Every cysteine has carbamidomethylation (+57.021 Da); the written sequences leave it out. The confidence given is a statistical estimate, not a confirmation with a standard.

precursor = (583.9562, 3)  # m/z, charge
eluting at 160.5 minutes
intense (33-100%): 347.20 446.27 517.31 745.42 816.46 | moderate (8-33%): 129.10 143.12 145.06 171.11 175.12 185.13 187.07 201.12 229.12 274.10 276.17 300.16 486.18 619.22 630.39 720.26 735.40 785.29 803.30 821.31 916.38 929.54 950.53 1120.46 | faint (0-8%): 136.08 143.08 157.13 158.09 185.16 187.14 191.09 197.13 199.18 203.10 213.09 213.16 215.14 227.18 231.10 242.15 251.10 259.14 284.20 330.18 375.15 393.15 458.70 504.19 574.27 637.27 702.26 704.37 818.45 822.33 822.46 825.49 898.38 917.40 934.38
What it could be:
1. SGETEDTTIADLAVATR (0.99)
Modifications: none
Theoretical neutral mass: 1748.8428 Da
Mass error: +2.2 ppm
Backbone bonds with an ion: 15 of 16
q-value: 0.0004
Stretches of unproven order: S1-G2
Assigned peaks: {"y1": 175.12, "y2": 276.17, "y3": 347.20, "y4": 446.27, "y5": 517.31, "y6": 630.39, "y7": 745.42, "y8": 816.46, "y9": 929.54, "b2": 145.06, "b3": 274.10, "b4": 375.15, "b5": 504.19, "b6": 619.22, "b7": 720.26, "b8": 821.31, "b11": 1120.46, "y1-17": 158.09, "y2-17": 259.14, "y3-17": 330.18, "b5-18": 486.18, "b7-18": 702.26, "b8-18": 803.30, "b9-18": 916.38, "int. AV-28": 143.12, "int. IA-28": 157.13, "int. AV": 171.11, "int. IA": 185.13, "int. GE": 187.07, "int. TI-28": 187.14, "int. TI-18": 197.13, "int. DL-28": 201.12, "int. TT": 203.10, "int. ET-18": 213.09, "int. TI": 215.14, "int. DL": 229.12, "int. ET": 231.10, "int. AVA": 242.15, "int. LAV": 284.20, "int. IAD": 300.16}

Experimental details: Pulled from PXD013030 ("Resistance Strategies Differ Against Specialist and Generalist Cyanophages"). Proteins extracted in 2% SDC with sonication, reduced, alkylated and digested twice with trypsin, desalted on C18 tips; label-free reverse-phase nanoLC (180 min gradient) on a Q Exactive Plus, positive mode, top-10 HCD. Recorded for this sample: organism: Synechococcus; treatment: cyanophage infection. The enzyme used for digestion was trypsin. Spectra were acquired by HCD fragmentation.